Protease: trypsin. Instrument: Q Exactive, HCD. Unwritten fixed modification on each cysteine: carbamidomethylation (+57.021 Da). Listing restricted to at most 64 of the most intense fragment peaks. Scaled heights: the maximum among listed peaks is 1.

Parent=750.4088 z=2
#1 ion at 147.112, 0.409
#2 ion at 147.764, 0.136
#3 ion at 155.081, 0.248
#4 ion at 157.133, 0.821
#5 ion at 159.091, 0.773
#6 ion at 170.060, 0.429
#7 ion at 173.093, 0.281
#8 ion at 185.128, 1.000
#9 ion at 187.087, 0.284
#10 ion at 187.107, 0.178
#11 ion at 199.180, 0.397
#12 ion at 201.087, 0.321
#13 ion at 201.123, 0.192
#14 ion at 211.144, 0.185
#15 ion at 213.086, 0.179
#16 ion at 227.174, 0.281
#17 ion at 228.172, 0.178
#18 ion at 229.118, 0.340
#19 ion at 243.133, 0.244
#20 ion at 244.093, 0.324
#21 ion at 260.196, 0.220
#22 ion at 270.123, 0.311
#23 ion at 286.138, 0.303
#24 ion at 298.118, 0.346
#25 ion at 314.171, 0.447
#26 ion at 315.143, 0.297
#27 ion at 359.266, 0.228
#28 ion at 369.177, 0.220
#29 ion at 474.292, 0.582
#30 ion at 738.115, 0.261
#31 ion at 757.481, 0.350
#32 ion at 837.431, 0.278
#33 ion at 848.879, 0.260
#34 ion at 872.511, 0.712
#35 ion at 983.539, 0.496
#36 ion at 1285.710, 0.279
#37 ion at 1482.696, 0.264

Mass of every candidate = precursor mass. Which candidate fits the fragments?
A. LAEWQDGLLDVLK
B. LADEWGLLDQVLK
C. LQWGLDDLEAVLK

A: LAEWQDGLLDVLK. Counting the matched b and y ions gives 8 for A, 4 for B and 3 for C.

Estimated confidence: almost certain, 99%
Peak assignments: y(1) = 147.112; a(2) = 157.133; imm W = 159.091; internal AE-CO = 173.093; b(2) = 185.128; internal LL-CO = 199.180; internal AE = 201.087; internal LD-CO = 201.123; internal LL = 227.174; internal LD = 229.118; internal QD = 244.093; y(2) = 260.196; internal DGL = 286.138; b(3) = 314.171; internal WQ = 315.143; y(3) = 359.266; y(4) = 474.292; y(7) = 757.481; y(8) = 872.511; y(9)-NH3 = 983.539